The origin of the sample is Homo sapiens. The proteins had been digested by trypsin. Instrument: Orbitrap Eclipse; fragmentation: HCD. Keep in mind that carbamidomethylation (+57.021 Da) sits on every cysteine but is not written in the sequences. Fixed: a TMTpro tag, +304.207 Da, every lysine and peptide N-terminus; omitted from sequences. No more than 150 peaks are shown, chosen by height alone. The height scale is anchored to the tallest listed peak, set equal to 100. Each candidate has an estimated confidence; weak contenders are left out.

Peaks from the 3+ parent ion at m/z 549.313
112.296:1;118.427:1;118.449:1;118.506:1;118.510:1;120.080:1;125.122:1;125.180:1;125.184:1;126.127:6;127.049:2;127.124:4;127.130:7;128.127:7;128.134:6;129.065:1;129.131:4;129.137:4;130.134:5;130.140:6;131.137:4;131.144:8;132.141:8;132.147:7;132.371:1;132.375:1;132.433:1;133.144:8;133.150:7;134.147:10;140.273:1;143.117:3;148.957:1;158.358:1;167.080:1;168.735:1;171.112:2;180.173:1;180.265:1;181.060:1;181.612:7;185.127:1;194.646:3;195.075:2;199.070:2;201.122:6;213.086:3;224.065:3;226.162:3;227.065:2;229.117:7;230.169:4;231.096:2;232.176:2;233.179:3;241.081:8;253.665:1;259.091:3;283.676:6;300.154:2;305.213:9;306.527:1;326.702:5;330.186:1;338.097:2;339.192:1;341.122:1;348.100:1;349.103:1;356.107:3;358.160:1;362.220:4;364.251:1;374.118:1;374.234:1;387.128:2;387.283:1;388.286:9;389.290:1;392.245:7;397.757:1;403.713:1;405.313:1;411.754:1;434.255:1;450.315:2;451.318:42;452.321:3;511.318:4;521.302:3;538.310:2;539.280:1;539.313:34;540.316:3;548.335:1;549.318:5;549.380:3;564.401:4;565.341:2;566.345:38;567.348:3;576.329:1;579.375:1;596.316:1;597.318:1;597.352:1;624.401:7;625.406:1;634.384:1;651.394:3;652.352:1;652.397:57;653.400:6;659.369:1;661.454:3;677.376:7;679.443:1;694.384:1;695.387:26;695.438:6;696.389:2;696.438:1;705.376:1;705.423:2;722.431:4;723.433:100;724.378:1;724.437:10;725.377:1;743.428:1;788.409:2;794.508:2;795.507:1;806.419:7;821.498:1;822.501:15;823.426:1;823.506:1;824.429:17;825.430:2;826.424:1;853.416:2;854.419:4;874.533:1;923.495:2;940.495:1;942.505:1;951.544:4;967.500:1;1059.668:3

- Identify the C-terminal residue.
  Lysine (K).

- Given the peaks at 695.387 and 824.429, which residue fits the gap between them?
  With a residue mass of 129.043, glutamate (E) matches the gap of 129.042.

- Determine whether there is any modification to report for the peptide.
  No, none to report.

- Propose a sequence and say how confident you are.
  #1 SFLAVEEDK, probability 0.99

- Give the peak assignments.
  120.080 -> immonium F; 126.127 -> tag reporter; 127.124 -> tag reporter; 127.130 -> tag reporter; 128.127 -> tag reporter; 128.134 -> tag reporter; 129.131 -> tag reporter; 129.137 -> tag reporter; 130.134 -> tag reporter; 130.140 -> tag reporter; 131.137 -> tag reporter; 131.144 -> tag reporter; 132.141 -> tag reporter; 132.147 -> tag reporter; 133.144 -> tag reporter; 133.150 -> tag reporter; 134.147 -> tag reporter; 143.117 -> internal AV-CO; 171.112 -> internal AV; 185.127 -> internal LA; 201.122 -> internal VE-CO; 226.162 -> y1 2+; 229.117 -> internal VE; 231.096 -> internal EE-CO; 241.081 -> internal EE-H2O; 259.091 -> internal EE; 283.676 -> y2 2+; 300.154 -> internal AVE; 305.213 -> cleaved tag; 339.192 -> y3-H2O 2+; 356.107 -> internal EED-H2O; 358.160 -> internal VEE; 364.251 -> a1; 374.118 -> internal EED; 392.245 -> b1; 403.713 -> y4-H2O 2+; 451.318 -> y1; 452.321 -> y1 iso1; 511.318 -> a2; 521.302 -> b2-H2O; 539.313 -> b2; 540.316 -> b2 iso1; 548.335 -> y2-H2O; 566.345 -> y2; 567.348 -> y2 iso1; 624.401 -> a3; 625.406 -> a3 iso1; 634.384 -> b3-H2O; 652.397 -> b3; 653.400 -> b3 iso1; 677.376 -> y3-H2O; 695.387 -> y3; 695.438 -> a4; 696.389 -> y3 iso1; 696.438 -> a4 iso1; 705.423 -> b4-H2O; 723.433 -> b4; 724.437 -> b4 iso1; 794.508 -> a5; 795.507 -> a5 iso1; 806.419 -> y4-H2O; 822.501 -> b5; 823.506 -> b5 iso1; 824.429 -> y4; 825.430 -> y4 iso1; 923.495 -> y5; 951.544 -> b6

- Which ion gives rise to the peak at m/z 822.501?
  What appears at m/z 822.501 is b5, namely the first 5 residues (SFLAV), charge 1+.